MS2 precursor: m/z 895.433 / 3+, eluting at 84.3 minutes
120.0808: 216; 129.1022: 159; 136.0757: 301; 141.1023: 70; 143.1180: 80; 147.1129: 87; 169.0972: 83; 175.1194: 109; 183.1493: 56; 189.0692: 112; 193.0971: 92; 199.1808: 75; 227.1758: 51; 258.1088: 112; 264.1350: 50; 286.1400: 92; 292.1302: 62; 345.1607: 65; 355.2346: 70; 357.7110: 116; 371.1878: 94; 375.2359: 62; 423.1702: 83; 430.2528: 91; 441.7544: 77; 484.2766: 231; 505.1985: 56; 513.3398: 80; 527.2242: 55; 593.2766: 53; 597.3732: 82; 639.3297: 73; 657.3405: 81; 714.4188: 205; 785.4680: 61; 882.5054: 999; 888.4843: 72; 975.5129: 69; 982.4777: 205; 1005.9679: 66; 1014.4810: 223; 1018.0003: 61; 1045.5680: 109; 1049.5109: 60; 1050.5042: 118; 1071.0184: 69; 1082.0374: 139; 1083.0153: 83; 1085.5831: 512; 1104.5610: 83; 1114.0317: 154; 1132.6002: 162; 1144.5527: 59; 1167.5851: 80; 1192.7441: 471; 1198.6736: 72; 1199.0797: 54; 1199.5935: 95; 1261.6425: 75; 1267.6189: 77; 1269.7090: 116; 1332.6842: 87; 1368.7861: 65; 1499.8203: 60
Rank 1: no confident match
Observed mass: 2683.277 Da

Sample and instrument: The specimen is from Dicentrarchus labrax. Recorded for this sample: material: blood serum. The sample was digested using trypsin. MS/MS acquired on Orbitrap Exploris 480.